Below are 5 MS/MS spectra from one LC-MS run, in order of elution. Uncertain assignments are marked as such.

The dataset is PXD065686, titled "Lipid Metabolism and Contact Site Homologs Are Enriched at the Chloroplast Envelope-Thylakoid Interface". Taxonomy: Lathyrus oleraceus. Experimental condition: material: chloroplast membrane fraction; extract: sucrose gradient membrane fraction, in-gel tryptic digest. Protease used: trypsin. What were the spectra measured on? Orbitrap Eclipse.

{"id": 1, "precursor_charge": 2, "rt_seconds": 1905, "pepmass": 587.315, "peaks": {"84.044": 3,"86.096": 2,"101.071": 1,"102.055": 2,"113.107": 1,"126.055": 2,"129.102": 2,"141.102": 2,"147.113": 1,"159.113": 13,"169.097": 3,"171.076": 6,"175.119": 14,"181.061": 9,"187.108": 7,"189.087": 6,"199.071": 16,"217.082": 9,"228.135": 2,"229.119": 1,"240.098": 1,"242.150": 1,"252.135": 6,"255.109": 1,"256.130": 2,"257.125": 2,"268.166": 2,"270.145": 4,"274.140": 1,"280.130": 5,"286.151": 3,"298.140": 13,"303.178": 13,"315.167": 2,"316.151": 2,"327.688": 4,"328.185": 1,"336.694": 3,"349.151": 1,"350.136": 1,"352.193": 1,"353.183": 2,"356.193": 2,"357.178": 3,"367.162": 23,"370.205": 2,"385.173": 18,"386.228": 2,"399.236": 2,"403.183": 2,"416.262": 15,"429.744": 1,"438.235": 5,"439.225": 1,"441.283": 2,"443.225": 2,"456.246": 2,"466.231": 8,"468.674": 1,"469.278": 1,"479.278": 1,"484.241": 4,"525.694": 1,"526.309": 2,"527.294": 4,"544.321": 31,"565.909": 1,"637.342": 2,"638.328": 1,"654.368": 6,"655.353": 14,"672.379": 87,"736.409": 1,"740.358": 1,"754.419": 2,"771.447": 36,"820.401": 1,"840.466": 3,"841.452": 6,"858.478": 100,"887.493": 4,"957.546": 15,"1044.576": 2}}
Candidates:
- ESVSVQQLQR | confident
Assigned peaks: y_1 (175.12), y_2 (303.18), y_3 (416.26), y_4 (544.32), y_5 (672.38), y_5^2 (336.69), y_6 (771.45), y_6^2 (386.23), y_7 (858.48), y_7^2 (429.74), y_8 (957.55), y_8^2 (479.28), y_9 (1044.58), b_2 (217.08), b_3 (316.15), b_4 (403.18), y_2-17 (286.15), y_3-17 (399.24), y_4-18 (526.31), y_4-17 (527.29), y_5-17 (655.35), y_6-17 (754.42), y_7-18 (840.47), y_7-17 (841.45), b_2-18 (199.07), b_3-18 (298.14), b_4-18 (385.17), b_5-18 (484.24), b_7-18 (740.36), a_1 (102.06), a_2 (189.09), int. SV-28 (159.11), int. SV-18 (169.10), int. SV (187.11), int. VQ (228.14), int. QL (242.15), int. SVS-18 (256.13), int. QQ (257.13), int. SVS (274.14), int. SVQ (315.17), int. VQQ (356.19), int. SVQQ (443.23), int. VQQL (469.28), imm. E-18 (84.04), imm. L/I (86.10), imm. Q (101.07)

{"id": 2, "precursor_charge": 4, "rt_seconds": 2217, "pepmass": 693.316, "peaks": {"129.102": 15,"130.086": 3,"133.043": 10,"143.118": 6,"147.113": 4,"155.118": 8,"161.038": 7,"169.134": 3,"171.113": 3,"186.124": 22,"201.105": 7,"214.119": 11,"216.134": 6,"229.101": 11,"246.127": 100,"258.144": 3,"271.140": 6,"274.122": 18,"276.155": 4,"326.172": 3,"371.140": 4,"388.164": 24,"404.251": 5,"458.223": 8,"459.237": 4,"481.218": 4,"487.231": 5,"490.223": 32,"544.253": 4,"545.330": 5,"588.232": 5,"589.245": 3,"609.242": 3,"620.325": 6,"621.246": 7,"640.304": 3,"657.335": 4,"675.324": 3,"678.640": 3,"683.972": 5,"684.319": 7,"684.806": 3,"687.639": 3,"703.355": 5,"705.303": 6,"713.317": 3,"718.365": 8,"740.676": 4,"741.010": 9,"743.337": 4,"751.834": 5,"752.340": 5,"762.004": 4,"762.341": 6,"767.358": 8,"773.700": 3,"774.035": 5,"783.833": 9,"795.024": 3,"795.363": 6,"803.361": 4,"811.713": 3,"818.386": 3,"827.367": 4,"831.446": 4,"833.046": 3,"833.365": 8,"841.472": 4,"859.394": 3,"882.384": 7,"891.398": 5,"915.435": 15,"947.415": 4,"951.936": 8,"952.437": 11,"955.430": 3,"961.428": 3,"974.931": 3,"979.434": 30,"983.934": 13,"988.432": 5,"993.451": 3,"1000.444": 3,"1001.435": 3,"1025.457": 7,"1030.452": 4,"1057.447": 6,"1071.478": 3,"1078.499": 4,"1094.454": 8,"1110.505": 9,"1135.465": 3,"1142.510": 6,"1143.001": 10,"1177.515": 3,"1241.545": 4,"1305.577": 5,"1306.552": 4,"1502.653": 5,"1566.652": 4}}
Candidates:
- C[+57.0215]INVGLMGQSKPVEM[+31.9898]DPDM[+15.9949]SEKEK | possible
- C[+57.0215]INVGLM[+31.9898]GQSKPVEMDPDM[+15.9949]SEKEK | possible
Positional isomers that this scan does not fully resolve.
Assigned peaks for the first candidate: y_1 (147.11), y_2 (276.16), y_3 (404.25), y_5 (620.33), y_6 (767.36), y_7 (882.38), y_8 (979.43), y_8^2 (490.22), y_9 (1094.45), y_18^2 (1057.45), y_18^3 (705.30), y_20^2 (1142.51), y_20^3 (762.00), y_21^3 (795.02), y_22^3 (833.05), b_2 (274.12), b_3 (388.16), b_4 (487.23), b_5 (544.25), b_6 (657.34), y_1-18 (129.10), y_1-17 (130.09), y_2-18 (258.14), y_6-64 (703.36), y_7-64 (818.39), y_8-64 (915.44), y_8-18 (961.43), y_8-64^2 (458.22), y_8-18^2 (481.22), y_18-64^2 (1025.46), y_20-64^2 (1110.51), b_3-17 (371.14), b_6-17 (640.30), b_18-18^2 (993.45), a_1 (133.04), a_2 (246.13), a_4 (459.24), int. GL-28 (143.12), int. GL (171.11), int. NV-28 (186.12), int. NV (214.12), int. SK (216.13), int. NVG (271.14), int. PVE (326.17), y_20^3 isotope (762.34), y_21^3 isotope (795.36)

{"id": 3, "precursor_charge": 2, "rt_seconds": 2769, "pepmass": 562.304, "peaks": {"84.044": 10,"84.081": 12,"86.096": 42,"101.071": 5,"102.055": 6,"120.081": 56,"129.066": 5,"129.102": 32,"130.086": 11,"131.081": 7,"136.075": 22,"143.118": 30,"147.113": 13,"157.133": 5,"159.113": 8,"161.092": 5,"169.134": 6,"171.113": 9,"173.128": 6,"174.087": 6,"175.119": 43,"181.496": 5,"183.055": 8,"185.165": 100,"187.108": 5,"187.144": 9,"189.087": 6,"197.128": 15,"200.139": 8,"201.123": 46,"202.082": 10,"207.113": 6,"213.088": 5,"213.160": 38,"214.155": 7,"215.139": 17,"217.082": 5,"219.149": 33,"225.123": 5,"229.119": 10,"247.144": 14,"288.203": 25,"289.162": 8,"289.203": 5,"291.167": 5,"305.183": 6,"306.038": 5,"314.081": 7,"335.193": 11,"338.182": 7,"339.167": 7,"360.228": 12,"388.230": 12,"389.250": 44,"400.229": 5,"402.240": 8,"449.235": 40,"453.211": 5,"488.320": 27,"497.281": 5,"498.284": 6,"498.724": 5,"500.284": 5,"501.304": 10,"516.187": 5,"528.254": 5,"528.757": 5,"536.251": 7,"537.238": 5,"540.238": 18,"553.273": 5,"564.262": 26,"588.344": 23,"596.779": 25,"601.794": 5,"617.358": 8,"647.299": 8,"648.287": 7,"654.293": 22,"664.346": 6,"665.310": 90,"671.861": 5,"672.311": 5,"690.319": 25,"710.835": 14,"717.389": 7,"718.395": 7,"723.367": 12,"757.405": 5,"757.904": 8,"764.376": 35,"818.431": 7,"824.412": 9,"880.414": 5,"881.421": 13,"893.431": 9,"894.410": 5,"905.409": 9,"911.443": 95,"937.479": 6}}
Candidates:
- LVFVTN[+0.9840]NSTK | probable
- LVFVTNN[+0.9840]STK | unlikely
Positional isomers that this scan does not fully resolve.
Assigned peaks for the first candidate: y_1 (147.11), y_3 (335.19), y_4 (449.24), y_5 (564.26), y_6 (665.31), y_7 (764.38), y_8 (911.44), b_2 (213.16), b_3 (360.23), y_1-18 (129.10), y_1-17 (130.09), y_6-18 (647.30), y_6-17 (648.29), y_8-18 (893.43), a_2 (185.17), imm. K-17 (84.08), imm. L/I (86.10), imm. F (120.08)

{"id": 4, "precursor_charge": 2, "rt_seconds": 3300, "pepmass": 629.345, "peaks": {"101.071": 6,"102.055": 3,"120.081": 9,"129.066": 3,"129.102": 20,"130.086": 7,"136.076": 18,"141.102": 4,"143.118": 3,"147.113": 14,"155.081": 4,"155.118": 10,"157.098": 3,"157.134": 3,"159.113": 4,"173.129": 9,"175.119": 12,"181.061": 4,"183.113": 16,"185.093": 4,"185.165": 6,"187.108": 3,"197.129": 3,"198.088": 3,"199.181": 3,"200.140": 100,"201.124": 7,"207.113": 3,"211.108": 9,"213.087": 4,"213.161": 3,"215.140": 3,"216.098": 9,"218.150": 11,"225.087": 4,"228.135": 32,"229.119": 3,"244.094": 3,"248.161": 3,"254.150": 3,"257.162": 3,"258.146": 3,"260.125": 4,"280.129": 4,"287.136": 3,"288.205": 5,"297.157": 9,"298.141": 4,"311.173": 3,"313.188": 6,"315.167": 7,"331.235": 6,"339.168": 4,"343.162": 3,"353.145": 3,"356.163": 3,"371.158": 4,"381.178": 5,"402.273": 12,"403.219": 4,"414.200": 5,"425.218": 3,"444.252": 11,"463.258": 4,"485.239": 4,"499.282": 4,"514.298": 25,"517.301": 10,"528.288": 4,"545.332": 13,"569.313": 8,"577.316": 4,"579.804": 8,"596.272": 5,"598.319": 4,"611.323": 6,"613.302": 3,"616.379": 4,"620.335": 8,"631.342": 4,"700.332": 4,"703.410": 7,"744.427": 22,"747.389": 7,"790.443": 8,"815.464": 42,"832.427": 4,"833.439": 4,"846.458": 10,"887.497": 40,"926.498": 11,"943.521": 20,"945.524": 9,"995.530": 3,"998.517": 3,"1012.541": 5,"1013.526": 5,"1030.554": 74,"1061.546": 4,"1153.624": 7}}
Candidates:
- NLSQANLN[+0.9840]ALAK | probable
- NLSQAN[+0.9840]LNALAK | unlikely
Positional isomers that this scan does not fully resolve.
Assigned peaks for the first candidate: y_1 (147.11), y_2 (218.15), y_3 (331.24), y_4 (402.27), y_5 (517.30), y_7 (744.43), y_8 (815.46), y_9 (943.52), y_10 (1030.55), b_2 (228.14), b_3 (315.17), y_1-18 (129.10), y_1-17 (130.09), y_2-17 (201.12), y_9-17 (926.50), y_10-18 (1012.54), y_10-17 (1013.53), b_2-17 (211.11), b_3-18 (297.16), b_3-17 (298.14), b_4-18 (425.22), a_2 (200.14), parent-18^2 (620.34), int. SQ-18 (198.09), int. SQ (216.10), int. LN[+0.9840] (229.12), int. SQA (287.14), int. NLN[+0.9840] (343.16), int. ANLN[+0.9840] (414.20), imm. Q (101.07)

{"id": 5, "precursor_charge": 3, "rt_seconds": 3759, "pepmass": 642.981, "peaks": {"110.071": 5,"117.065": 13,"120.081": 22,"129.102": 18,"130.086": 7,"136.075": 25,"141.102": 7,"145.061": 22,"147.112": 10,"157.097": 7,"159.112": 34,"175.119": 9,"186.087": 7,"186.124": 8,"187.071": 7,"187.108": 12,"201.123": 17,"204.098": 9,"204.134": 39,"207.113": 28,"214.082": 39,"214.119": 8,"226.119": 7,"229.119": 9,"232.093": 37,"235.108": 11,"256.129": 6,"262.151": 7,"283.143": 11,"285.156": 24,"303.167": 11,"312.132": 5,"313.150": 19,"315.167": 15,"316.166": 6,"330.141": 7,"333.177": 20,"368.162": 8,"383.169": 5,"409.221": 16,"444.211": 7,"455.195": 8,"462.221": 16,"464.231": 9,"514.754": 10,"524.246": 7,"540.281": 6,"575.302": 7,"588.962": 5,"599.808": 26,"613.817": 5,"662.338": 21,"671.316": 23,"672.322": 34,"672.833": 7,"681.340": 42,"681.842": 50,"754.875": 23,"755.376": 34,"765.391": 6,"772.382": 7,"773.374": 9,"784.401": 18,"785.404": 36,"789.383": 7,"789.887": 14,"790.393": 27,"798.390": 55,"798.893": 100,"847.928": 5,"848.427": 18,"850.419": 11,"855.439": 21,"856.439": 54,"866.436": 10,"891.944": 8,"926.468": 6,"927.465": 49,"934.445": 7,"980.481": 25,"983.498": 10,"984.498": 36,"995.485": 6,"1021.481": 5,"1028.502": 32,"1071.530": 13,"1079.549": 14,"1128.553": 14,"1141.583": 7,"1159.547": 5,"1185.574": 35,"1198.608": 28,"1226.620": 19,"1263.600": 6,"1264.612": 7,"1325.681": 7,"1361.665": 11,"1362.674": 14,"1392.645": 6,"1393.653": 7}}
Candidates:
- SGSVSFYGLTHQSIEEGK selected as M+1 | confident
Assigned peaks: y_1 (147.11), y_2 (204.13), y_3 (333.18), y_4 (462.22), y_5 (575.30), y_6 (662.34), y_7 (790.39), y_8 (927.47), y_8^2 (464.23), y_9 (1028.50), y_9^2 (514.75), y_10 (1141.58), y_11 (1198.61), y_11^2 (599.81), y_12 (1361.67), y_12^2 (681.34), y_13^2 (754.88), y_14^2 (798.39), y_15^2 (847.93), b_2 (145.06), b_3 (232.09), b_12 (1264.61), y_1-18 (129.10), y_1-17 (130.09), y_2-18 (186.12), y_2-17 (187.11), y_3-18 (315.17), y_4-18 (444.21), y_7-18 (772.38), y_7-17 (773.37), y_12-17^2 (672.83), y_14-18^2 (789.38), y_14-17^2 (789.89), b_3-18 (214.08), b_4-18 (313.15), a_2 (117.07), a_3 (204.10), int. EG (187.07), int. SI (201.12), int. SF-28 (207.11), int. SF (235.11), int. FYG (368.16), int. GLTH (409.22), int. SFYG (455.20), imm. H (110.07), imm. F (120.08), imm. Y (136.08), y_12^2 isotope (681.84), y_13^2 isotope (755.38), y_14^2 isotope (798.89), y_15^2 isotope (848.43), y_12 isotope (1362.67)